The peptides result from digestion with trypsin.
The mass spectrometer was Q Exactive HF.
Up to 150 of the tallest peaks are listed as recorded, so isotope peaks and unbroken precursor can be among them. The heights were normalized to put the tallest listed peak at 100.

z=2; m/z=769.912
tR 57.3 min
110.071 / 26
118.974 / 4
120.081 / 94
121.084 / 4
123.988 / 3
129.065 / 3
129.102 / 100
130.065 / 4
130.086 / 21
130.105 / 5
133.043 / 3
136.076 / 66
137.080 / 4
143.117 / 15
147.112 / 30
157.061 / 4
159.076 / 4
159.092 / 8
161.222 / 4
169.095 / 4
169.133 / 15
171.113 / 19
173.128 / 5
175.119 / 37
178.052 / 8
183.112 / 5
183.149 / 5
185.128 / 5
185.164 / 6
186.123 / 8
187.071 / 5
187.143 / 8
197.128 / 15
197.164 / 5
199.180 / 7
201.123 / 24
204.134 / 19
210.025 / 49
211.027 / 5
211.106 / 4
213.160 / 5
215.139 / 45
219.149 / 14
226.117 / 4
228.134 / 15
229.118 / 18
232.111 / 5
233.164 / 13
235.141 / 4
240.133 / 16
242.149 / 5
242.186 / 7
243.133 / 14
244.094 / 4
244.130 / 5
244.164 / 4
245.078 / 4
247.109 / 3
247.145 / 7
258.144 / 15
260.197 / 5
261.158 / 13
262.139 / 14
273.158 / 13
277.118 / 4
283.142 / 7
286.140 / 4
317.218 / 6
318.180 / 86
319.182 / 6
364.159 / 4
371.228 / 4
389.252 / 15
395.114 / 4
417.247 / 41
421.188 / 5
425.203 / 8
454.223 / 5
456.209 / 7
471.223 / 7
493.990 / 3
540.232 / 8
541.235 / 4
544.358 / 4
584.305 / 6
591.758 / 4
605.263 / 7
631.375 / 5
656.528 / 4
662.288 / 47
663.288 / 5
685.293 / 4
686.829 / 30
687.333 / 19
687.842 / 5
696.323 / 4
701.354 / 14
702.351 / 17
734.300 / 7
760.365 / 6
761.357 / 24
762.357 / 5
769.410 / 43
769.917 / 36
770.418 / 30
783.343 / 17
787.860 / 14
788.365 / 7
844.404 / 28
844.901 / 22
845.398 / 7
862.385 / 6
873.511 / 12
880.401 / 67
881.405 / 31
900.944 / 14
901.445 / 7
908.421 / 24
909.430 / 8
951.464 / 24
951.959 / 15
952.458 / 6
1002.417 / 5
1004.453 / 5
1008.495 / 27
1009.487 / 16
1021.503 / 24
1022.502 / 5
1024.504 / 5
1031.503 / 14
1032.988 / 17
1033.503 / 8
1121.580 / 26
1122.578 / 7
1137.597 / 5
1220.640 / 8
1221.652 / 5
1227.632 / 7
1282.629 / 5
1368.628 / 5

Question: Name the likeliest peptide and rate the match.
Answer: KEFIIFVGPSGC(+57.02)GK
Certainty: 99%

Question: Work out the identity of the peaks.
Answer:
120.081,immonium F
121.084,immonium F isotope
129.102,y1-H2O
130.086,y1-NH3
130.105,y1-H2O isotope
133.043,immonium C(cam)
147.112,y1
186.123,y2-H2O
204.134,y2
240.133,b2-H2O
258.144,b2
364.159,y3
417.247,internal IFVG
421.188,y4
605.263,y6
631.375,b5
662.288,y7
663.288,y7 isotope
761.357,y8
762.357,y8 isotope
908.421,y9
909.430,y9 isotope
1021.503,y10
1022.502,y10 isotope